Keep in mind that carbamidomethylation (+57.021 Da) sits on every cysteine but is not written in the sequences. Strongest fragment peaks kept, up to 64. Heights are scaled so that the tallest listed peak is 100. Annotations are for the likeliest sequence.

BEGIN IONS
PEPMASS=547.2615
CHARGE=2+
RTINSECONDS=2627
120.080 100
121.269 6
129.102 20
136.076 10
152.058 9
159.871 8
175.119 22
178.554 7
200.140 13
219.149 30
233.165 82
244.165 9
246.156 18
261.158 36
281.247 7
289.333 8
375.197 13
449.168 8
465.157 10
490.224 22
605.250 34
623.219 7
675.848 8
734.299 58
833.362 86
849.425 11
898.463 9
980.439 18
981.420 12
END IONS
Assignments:
m/z 175.119: y_1 +R
m/z 246.156: y_2 +A
m/z 375.197: y_3 +E
m/z 490.224: y_4 +D
m/z 605.250: y_5 +D
m/z 734.299: y_6 +E
m/z 833.362: y_7 +V
m/z 980.439: y_8 +F
m/z 261.158: b_2 +LF
m/z 233.165: a_2
m/z 120.080: imm(F)
Possible peptides:
  LFVEDDEAR	99%
PTMs: none
Calculated mass: 1092.5088 Da
Mass error: -0.3 ppm
Backbone bonds with an ion: 8 of 8
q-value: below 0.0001
Protein match: AAA+ ATPase domain-containing protein (Rmet_2668, Q1LJY5)
Protein positions: 81-89
Protein's organism: Cupriavidus metallidurans

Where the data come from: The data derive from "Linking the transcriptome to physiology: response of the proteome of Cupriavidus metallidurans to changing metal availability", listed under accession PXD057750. Taxonomy: Cupriavidus metallidurans CH34. Recorded for this sample: medium: Tris-buffered mineral salt medium with sodium gluconate. Enzyme: trypsin. Instrument used: Orbitrap Exploris 480. Fragmentation used: HCD.